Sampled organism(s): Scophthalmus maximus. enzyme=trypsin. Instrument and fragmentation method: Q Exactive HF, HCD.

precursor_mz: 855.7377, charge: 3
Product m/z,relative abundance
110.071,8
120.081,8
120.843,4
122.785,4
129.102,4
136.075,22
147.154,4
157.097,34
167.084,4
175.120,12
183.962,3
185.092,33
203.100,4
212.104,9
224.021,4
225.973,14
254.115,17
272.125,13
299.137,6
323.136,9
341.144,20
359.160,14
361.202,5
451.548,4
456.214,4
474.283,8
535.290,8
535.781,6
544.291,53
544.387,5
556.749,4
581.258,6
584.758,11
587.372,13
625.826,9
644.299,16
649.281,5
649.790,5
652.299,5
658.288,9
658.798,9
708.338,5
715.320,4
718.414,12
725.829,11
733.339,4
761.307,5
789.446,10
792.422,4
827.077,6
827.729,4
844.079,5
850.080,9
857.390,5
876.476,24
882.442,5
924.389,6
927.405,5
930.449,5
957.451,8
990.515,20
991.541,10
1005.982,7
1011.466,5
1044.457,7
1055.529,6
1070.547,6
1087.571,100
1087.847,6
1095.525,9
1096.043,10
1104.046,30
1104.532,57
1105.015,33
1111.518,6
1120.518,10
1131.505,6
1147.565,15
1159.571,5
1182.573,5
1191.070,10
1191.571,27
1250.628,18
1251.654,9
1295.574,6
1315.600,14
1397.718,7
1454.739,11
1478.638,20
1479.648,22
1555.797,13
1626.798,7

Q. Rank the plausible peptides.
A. SPSSPVSC[Carbamidomethyl]HATGFYPNSAMLLWR
Reliability: 99%

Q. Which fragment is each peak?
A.
110.071 → Imm-H
120.081 → Imm-F
136.075 → Imm-Y
157.097 → a2
167.084 → b2-H2O
175.120 → y1
185.092 → b2
212.104 → int(PN)
254.115 → b3-H2O
272.125 → b3
299.137 → int(PNS)
341.144 → b4-H2O
359.160 → b4
361.202 → y2
456.214 → b5
474.283 → y3
535.290 → y9-H2O(2+)
535.781 → y9-NH3(2+)
544.291 → y9(2+)
584.758 → b12(2+)
587.372 → y4
625.826 → y10(2+)
649.281 → b13-H2O(2+)
658.288 → b13(2+)
718.414 → y5
789.446 → y6
876.476 → y7
882.442 → y15(2+)
924.389 → b18(2+)
990.515 → y8
1005.982 → y17(2+)
1070.547 → y9-NH3
1087.571 → y9
1095.525 → y19-NH3(2+)
1104.046 → y19(2+)
1147.565 → y20(2+)
1191.070 → y21(2+)
1191.571 → y21(2+)+i
1250.628 → y10
1315.600 → b13
1397.718 → y11
1454.739 → y12
1478.638 → b14
1479.648 → b14+i
1555.797 → y13
1626.798 → y14

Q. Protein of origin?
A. MHC class Ia chain isoform 14 (SMAX5B_015882, A0A2U9CX48), residues 208 to 230 (shared; other genes: 11).

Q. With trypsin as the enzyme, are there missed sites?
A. Missed sites: 0.

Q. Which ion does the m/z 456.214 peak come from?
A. m/z 456.214 represents b5, namely the first 5 residues (SPSSP), charge 1+.